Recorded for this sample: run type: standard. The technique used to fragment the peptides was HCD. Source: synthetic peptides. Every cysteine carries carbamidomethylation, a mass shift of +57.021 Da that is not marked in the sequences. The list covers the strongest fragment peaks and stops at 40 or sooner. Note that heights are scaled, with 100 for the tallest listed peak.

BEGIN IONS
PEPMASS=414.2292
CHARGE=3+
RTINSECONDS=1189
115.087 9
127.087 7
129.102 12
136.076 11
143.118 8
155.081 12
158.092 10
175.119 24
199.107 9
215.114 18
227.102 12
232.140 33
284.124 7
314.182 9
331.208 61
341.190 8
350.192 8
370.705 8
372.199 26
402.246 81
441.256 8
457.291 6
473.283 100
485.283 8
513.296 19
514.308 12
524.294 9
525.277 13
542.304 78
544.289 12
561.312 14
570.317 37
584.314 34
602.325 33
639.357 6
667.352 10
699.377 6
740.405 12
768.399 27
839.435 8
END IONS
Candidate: TNRLGPEAAVGR [confident, 99%]
Calculated monoisotopic mass: 1239.6684 Da
Neutral mass: 1239.666 Da
Order not shown by the fragments: none
Fragment annotation:
| m/z | ion |
|---|---|
| 127.087 | internal GP-CO |
| 155.081 | internal GP |
| 158.092 | y1-NH3 |
| 175.119 | y1 |
| 199.107 | internal PE-CO |
| 215.114 | y2-NH3 |
| 227.102 | internal PE |
| 232.140 | y2 |
| 284.124 | internal GPE |
| 314.182 | y3-NH3 |
| 331.208 | y3 |
| 341.190 | y7-H2O(2+) |
| 350.192 | y7(2+) |
| 372.199 | b3 |
| 402.246 | y4 |
| 441.256 | internal NRLG |
| 457.291 | a4 |
| 473.283 | y5 |
| 485.283 | b4 |
| 513.296 | y10(2+) |
| 514.308 | a5 |
| 524.294 | b5-H2O |
| 525.277 | b5-NH3 |
| 542.304 | b5 |
| 561.312 | y11-H2O(2+) |
| 570.317 | y11(2+) |
| 584.314 | y6-H2O |
| 602.325 | y6 |
| 639.357 | b6 |
| 699.377 | y7 |
| 740.405 | a7 |
| 768.399 | b7 |
| 839.435 | b8 |